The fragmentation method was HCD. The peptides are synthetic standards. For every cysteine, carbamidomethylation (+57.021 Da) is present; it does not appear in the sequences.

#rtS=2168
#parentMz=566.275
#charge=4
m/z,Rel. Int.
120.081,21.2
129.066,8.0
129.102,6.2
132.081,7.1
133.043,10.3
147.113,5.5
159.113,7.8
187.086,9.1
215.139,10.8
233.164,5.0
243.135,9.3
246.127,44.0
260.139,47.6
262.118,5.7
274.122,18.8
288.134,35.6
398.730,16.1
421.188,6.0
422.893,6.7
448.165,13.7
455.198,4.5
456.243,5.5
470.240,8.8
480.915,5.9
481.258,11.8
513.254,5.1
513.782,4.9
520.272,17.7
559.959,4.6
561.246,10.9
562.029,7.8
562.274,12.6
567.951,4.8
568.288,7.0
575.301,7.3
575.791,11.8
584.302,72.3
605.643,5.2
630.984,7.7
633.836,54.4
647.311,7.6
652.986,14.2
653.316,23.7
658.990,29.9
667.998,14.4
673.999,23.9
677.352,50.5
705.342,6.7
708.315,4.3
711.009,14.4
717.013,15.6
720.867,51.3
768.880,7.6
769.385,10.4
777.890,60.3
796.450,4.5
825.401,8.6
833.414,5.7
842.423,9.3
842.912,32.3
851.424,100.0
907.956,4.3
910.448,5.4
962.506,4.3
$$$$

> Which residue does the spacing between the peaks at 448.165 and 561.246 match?
The step is 113.081; leucine or isoleucine (L/I) has residue mass 113.084 and matches it.

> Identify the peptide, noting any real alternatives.
TWCIFNSSVQQDHLSRQR
Certainty: near certain, 99%

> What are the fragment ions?
mz,ion
120.08,imm F
133.04,imm C(cam)
246.13,internal CI-CO
260.14,a2
262.12,internal FN
274.12,internal CI
288.13,b2
398.73,y6++
421.19,internal CIF
422.89,y10+++
448.17,b3
456.24,y7++
480.92,y12+++
520.27,y8++
561.25,b4
567.95,y14+++
568.29,y14+++ M+1
575.30,y9-H2O++
575.79,y9-NH3++
584.30,y9++
605.64,y15+++
633.84,y10++
658.99,y16+++
677.35,y11++
708.32,b5
720.87,y12++
768.88,y13-H2O++
769.39,y13-H2O++ M+1
777.89,y13++
796.45,y6
842.42,y14-H2O++
842.91,y14-NH3++
851.42,y14++